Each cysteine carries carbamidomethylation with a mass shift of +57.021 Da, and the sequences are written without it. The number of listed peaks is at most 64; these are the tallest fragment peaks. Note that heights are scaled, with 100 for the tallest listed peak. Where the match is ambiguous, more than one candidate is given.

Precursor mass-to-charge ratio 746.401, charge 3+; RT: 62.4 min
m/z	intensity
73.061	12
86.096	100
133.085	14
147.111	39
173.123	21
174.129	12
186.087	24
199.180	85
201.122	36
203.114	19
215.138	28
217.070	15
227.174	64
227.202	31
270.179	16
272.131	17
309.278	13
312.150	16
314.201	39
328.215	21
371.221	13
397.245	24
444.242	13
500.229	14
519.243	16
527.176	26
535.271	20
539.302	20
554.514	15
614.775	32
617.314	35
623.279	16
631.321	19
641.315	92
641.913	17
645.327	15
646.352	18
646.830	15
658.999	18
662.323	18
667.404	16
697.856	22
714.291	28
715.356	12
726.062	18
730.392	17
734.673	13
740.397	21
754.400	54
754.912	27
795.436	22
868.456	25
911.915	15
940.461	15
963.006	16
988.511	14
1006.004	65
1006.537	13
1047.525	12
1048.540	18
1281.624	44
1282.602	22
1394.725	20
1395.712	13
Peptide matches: {"LISTSEVILPN[Deamidated]SENTVGGHLR": 0.75, "LISTSEVILPNSEN[Deamidated]TVGGHLR": 0.10}
The peaks do not settle the modification site.
Explained peaks for the first candidate: 86.096 immonium L/I, 199.180 a2, 201.122 int. IS, 227.174 b2, 397.245 b4-H2O, 535.271 y10++, 539.302 y5, 631.321 b6, 641.315 y12++, 697.856 y13++, 730.392 b7, 740.397 precursor-H2O+++, 754.400 y14++, 868.456 y16++, 1006.004 y19++, 1281.624 y12, 1394.725 y13

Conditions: This one is from Morus alba. Sample conditions: material: suspension culture cells; extract: total protein, phenol extraction, tryptic digest; treatment: control (unelicited); time: 72 h. The enzyme used for digestion was trypsin. MS2 spectra: CID, acquired on 6550 iFunnel Q-TOF LC/MS.